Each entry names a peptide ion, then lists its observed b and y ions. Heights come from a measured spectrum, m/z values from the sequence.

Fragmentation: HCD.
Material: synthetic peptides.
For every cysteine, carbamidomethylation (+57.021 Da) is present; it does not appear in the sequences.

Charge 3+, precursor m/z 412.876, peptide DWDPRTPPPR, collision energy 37
175.119: 22 <y1>
233.642: 1 <y4²⁺>
272.172: 5 <y2>
302.114: 5 <b2>
362.217: 2 <y6²⁺>
369.224: 7 <y3>
410.743: 100 <y7²⁺>
466.277: 18 <y4>
567.325: 10 <y5>

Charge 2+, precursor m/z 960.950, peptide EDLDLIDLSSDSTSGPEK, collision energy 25
147.113: 1 <y1>
245.077: 11 <b2>
358.161: 9 <b3>
373.208: 6 <y3>
430.230: 12 <y4>
473.188: 32 <b4>
517.262: 8 <y5>
586.272: 45 <b5>
618.309: 5 <y6>
699.356: 21 <b6>
705.341: 8 <y7>
814.383: 17 <b7>
820.368: 9 <y8>
907.400: 29 <y9>
927.467: 8 <b8>
994.432: 64 <y10>
1014.499: 4 <b9>
1107.516: 24 <y11>
1222.543: 100 <y12>
1335.627: 45 <y13>
1448.712: 10 <y14>
1563.738: 6 <y15>

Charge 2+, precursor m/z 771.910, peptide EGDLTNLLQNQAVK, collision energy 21
147.113: 40 <y1>
246.181: 16 <y2>
302.098: 24 <b3>
317.218: 19 <y3>
415.182: 12 <b4>
445.277: 12 <y4>
514.298: 2 <y9²⁺>
516.230: 19 <b5>
559.320: 41 <y5>
564.822: 6 <y10²⁺>
621.364: 8 <y11²⁺>
630.273: 9 <b6>
678.878: 4 <y12²⁺>
687.378: 72 <y6>
743.357: 30 <b7>
800.462: 100 <y7>
856.441: 20 <b8>
913.547: 33 <y8>
984.500: 11 <b9>
1027.589: 68 <y9>
1098.543: 4 <b10>
1128.637: 46 <y10>
1226.601: 5 <b11>
1241.721: 4 <y11>
1297.638: 7 <b12>
1356.748: 2 <y12>
1396.707: 19 <b13>